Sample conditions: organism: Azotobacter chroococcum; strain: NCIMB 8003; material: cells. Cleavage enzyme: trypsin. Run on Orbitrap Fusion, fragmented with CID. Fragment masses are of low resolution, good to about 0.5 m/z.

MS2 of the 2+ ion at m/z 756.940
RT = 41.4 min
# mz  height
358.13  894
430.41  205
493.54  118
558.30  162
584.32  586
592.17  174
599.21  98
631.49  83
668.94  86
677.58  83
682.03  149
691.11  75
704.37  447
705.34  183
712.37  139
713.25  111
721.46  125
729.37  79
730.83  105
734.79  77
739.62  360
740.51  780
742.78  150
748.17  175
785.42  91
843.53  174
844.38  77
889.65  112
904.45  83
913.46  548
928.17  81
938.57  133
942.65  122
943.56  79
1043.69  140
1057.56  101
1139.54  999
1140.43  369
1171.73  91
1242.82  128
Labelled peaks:
mz,ion
430.41,y3
558.30,y4
721.46,y13(2+)
748.17,p-H2O(2+)
843.53,y7
844.38,y7 13C
938.57,b10-NH3
942.65,y8
943.56,y8 13C
1043.69,y9
1171.73,y10
1242.82,y11
Leading candidate: AAQAQTVATLKPWK
Posterior probability: 99%
Not ruled out: nothing close
Chemical formula: C69H113N19O19
Monoisotopic mass: 1511.8460 Da
Explained intensity: 18%
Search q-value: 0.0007
Observed mass: 1511.865 Da
Residues the ladder does not order: A2-Q3, A8-L10, P12-K14